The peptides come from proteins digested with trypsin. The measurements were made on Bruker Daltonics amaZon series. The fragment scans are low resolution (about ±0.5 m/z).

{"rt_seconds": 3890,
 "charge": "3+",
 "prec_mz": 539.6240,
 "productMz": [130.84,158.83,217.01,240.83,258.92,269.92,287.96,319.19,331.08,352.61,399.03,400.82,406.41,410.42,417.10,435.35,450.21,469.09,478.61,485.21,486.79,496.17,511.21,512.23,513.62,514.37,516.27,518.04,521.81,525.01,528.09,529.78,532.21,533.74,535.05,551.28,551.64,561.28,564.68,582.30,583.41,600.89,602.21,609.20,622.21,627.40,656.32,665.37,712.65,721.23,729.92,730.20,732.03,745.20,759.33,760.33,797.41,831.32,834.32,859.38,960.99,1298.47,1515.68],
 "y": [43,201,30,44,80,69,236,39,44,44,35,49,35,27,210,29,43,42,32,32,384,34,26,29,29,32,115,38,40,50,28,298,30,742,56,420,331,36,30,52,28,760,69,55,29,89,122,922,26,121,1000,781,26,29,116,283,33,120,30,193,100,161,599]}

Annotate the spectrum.
ion	m/z
y3	319.19
y7	760.33
y8	859.38
y9²⁺	486.79
y10²⁺	551.28
y11²⁺	600.89
y12²⁺	665.37
y13²⁺	729.92
y14	1515.68
b2	158.83
b3	287.96
b4	417.10
b5	516.27
b10²⁺	514.37
b12	1298.47
y12-H2O²⁺	656.32
b3-H2O	269.92
b4-H2O	399.03
y13-NH3²⁺ or y13-H2O²⁺	721.23
precursor-H2O³⁺	533.74

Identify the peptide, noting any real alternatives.
TGEEVEIVGIRDTAK
Estimated probability: 0.99

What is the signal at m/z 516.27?
Ion: b5. m/z: 516.27. Corresponds to the first 5 residues (TGEEV), charge 1+.